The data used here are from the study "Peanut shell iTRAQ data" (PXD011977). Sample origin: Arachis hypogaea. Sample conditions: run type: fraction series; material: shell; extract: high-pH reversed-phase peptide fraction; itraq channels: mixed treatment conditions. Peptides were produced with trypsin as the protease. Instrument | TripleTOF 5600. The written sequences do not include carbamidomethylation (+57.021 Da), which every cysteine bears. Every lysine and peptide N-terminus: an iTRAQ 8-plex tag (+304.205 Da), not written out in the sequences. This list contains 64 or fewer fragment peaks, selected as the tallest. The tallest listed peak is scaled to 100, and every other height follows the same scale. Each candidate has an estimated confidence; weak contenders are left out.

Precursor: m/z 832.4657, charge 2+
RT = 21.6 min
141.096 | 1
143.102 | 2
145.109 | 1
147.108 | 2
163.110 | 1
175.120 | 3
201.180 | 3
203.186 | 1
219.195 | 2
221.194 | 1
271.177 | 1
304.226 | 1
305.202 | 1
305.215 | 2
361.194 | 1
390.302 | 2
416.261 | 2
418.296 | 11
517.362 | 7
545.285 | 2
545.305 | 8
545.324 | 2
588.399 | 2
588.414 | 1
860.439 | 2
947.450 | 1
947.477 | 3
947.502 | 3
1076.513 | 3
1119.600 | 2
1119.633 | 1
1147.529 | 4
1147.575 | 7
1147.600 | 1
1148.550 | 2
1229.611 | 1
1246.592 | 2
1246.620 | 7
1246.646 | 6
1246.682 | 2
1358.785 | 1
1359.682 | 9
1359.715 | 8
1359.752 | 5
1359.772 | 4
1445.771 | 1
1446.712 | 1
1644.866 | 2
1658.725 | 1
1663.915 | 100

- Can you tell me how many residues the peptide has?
  Residue count: 12.

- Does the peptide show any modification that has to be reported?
  The answer is no.

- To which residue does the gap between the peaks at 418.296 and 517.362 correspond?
  Gap: 99.066 | Match: valine (V) | Residue mass: 99.068

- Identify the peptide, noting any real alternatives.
  LVAESSIDEQIR
Estimated confidence: 0.99
Lower-ranked matches: none close

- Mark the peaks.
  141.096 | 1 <none>
143.102 | 2 <none>
145.109 | 1 <none>
147.108 | 2 <none>
163.110 | 1 <none>
175.120 | 3 <y1>
201.180 | 3 <none>
203.186 | 1 <none>
219.195 | 2 <none>
221.194 | 1 <none>
271.177 | 1 <y2-NH3>
304.226 | 1 <none>
305.202 | 1 <none>
305.215 | 2 <none>
361.194 | 1 <none>
390.302 | 2 <a1>
416.261 | 2 <y3>
418.296 | 11 <b1>
517.362 | 7 <b2>
545.285 | 2 <none>
545.305 | 8 <y4>
545.324 | 2 <none>
588.399 | 2 <b3>
588.414 | 1 <none>
860.439 | 2 <y7>
947.450 | 1 <none>
947.477 | 3 <y8>
947.502 | 3 <none>
1076.513 | 3 <y9>
1119.600 | 2 <none>
1119.633 | 1 <b8>
1147.529 | 4 <none>
1147.575 | 7 <y10>
1147.600 | 1 <none>
1148.550 | 2 <none>
1229.611 | 1 <y11-NH3>
1246.592 | 2 <none>
1246.620 | 7 <y11>
1246.646 | 6 <none>
1246.682 | 2 <none>
1358.785 | 1 <none>
1359.682 | 9 <b10-NH3>
1359.715 | 8 <none>
1359.752 | 5 <none>
1359.772 | 4 <none>
1445.771 | 1 <none>
1446.712 | 1 <none>
1644.866 | 2 <none>
1658.725 | 1 <none>
1663.915 | 100 <prec>

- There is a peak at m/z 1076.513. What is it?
  For m/z 1076.513, the assignment is y9: the last 9 residues (ESSIDEQIR), charge 1+.

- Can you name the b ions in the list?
  b1, b2, b3 and b8.

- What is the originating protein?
  Importin N-terminal domain-containing protein (Ahy_B06g081499, A0A444YLH2), residues 49 to 60.